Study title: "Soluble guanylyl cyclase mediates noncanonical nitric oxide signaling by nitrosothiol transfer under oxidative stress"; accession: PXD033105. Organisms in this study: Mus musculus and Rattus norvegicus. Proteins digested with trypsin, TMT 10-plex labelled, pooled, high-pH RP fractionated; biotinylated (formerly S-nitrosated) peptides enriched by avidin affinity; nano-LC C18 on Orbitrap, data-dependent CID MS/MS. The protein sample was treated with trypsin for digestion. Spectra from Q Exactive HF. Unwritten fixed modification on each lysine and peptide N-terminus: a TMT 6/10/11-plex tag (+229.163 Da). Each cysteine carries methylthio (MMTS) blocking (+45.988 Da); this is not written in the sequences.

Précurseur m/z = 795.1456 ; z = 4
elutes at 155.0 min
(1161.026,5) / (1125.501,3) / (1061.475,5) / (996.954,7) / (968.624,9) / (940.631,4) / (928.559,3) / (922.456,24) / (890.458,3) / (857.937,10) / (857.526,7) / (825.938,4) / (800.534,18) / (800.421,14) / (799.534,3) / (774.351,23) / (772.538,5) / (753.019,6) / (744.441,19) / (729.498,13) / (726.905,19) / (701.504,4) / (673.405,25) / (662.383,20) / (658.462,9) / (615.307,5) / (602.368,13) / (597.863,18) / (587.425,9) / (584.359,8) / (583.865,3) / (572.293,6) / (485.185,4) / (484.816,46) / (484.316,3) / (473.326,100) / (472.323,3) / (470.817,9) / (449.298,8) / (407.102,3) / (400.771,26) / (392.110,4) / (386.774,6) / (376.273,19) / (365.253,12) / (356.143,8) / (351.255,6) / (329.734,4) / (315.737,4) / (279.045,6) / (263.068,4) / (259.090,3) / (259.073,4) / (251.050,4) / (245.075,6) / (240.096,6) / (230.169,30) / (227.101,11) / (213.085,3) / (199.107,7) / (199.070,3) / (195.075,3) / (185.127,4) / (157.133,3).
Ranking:
1. KAAAPAPEEEM(ox)DECEQALAAEPK | 99%
Elemental formula: C126[13C]12H224N29[15N]3O46S3
Precursor mass error: -3.6 ppm
Bonds covered: 21 of 22
Neutral mass: 3176.553 Da
Order not shown by the fragments: P7-E8
Matched peaks: 376.273 (y1) | 473.326 (y2) | 602.368 (y3) | 673.405 (y4) | 744.441 (y5) | 857.526 (y6) | 928.559 (y7) | 587.425 (b1) | 658.462 (b2) | 329.734 (b2 2+) | 729.498 (b3) | 365.253 (b3 2+) | 800.534 (b4) | 400.771 (b4 2+) | 449.298 (b5 2+) | 968.624 (b6) | 484.816 (b6 2+) | 597.863 (b8 2+) | 662.383 (b9 2+) | 726.905 (b10 2+) | 800.421 (b11 2+) | 857.937 (b12 2+) | 922.456 (b13 2+) | 996.954 (b14 2+) | 1061.475 (b15 2+) | 1125.501 (b16 2+) | 1161.026 (b17 2+) | 584.359 (y3-H2O) | 701.504 (a3) | 772.538 (a4) | 940.631 (a6) | 157.133 (AL-CO internal) | 185.127 (AL internal) | 199.107 (PE-CO internal) | 227.101 (PE internal) | 245.075 (DE internal) | 251.050 (EC-CO internal) | 259.090 (EE internal) | 263.068 (M(ox)D internal) | 279.045 (EC internal) | 356.143 (PEE internal) | 392.110 (EM(ox)D internal) | 407.102 (CEQ internal) | 485.185 (PEEE internal) | 230.169 (intact tag)